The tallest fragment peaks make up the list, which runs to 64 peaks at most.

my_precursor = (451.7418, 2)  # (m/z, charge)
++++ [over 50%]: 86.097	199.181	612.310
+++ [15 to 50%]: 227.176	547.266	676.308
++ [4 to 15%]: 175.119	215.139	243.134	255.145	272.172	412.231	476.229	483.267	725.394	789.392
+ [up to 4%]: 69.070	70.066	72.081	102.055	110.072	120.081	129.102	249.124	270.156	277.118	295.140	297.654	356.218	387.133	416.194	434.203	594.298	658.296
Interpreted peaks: 175.12 y1 +R; 272.17 y2 +P; 476.23 y4 +GM[+15.9949]; 547.27 y5 +A; 676.31 y6 +E; 789.39 y7 +L; 227.18 b2 +IL; 356.22 b3 +E; 255.15 y2-NH3; 412.23 y4-CH4SO; 483.27 y5-CH4SO; 612.31 y6-CH4SO; 658.30 y6-H2O; 725.39 y7-CH4SO; 199.18 a2; 215.14 LE-CO internal; 243.13 LE internal; 70.07 imm. P; 86.10 imm. L/I; 102.06 imm. E
Leading candidate: ILEAGM[+15.9949]PR
Confidence: almost certain
Modifications: oxidation on M6 | Calculated monoisotopic mass: 901.4691 Da | Share of listed intensity explained: 94% | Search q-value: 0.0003 | Protein match: CARDB domain-containing protein (NVIE_028570, A0A060HUM0) | Residues: 153-160

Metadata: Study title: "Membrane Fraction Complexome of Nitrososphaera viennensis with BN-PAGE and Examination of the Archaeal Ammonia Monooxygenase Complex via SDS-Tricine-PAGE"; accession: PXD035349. Taxon: Nitrososphaera viennensis EN76. Recorded for this sample: strain: EN76; material: membrane fraction; medium: freshwater medium with ammonium chloride and pyruvate; setting: continuous bioreactor culture; extract: n-dodecyl-beta-D-maltoside solubilised membrane proteins, gel bands. Digest: trypsin. The mass spectrometer used for acquisition was Q Exactive HF. Where isotope peaks gave a fragment's charge, it was converted to its singly charged m/z.